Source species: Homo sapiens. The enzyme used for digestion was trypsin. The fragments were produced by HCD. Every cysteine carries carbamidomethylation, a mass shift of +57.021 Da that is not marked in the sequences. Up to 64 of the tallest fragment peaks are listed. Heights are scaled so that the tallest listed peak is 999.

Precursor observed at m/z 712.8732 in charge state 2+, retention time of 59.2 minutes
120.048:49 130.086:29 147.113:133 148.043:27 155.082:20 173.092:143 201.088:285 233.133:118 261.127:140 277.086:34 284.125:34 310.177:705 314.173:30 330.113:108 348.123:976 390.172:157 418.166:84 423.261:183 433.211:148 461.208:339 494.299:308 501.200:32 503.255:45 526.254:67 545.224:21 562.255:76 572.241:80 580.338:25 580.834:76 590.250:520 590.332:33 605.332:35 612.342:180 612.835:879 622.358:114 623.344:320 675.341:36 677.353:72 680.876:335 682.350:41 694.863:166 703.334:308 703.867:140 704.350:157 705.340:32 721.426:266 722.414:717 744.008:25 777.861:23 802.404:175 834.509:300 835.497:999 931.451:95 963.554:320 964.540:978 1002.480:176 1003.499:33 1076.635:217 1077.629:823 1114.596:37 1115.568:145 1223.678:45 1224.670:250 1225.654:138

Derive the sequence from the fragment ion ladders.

The precursor has m/z 712.8732 and charge 2+, which gives a neutral mass of 1423.732 Da.

Reading from the C-terminal end, the y series starts at water plus a proton (19.018):
y1 147.113: +128.095 = K
y2 310.177: +163.064 = Y
y3 423.261: +113.084 = L/I
y4 494.299: +71.038 = A
y5 623.344: +129.045 = perhaps E
y6 722.414: +99.070 = V
y7 835.497: +113.083 = L/I
y8 964.540: +129.043 = E
y9 1077.629: +113.089 = L/I
Last y ion to whole peptide (MH+): 347.11 = an unread stretch

b ions in order from the N-terminus, measured from a proton (1.007):
b 348.123: +347.116 = an unread stretch
b 461.208: +113.085 = L/I
b 590.250: +129.042 = E
b 703.334: +113.084 = L/I
b 802.404: +99.070 = V
b 931.451: +129.047 = perhaps E
b 1002.480: +71.029 = A
b 1115.568: +113.088 = L/I
Whole peptide (MH+, less water) minus the last b ion: 291.16 = tentatively K + Y, order unknown

What the steps support is <gap 347.116>LELV<gap 129.047>ALYK; they leave the rest open. Each L may be isoleucine.

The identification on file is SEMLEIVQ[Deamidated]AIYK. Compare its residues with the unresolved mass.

347.116: SEM, 347.115 by calculation
129.047: Q[Deamidated], 129.043 by calculation
Peptide mass: 1423.727 Da (calculated).

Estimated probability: 99%
Peak labels: y7 835.50, y8 964.54, b3 348.12, y9 1077.63, y6 722.41, y2 310.18, b5 590.25, b4 461.21, y5 623.34, y4 494.30, b6 703.33, Q[Deamidated]A internal 201.09, y3 423.26, b9 1002.48, b7 802.40, a4 433.21, b10 1115.57, Q[Deamidated]A-CO internal 173.09, precursor-H2O²⁺ 703.87, y1 147.11, b3-H2O 330.11, b8 931.45, b5-H2O 572.24, a5 562.26, a6 675.34, Q[Deamidated]AI internal 314.17, y1-NH3 130.09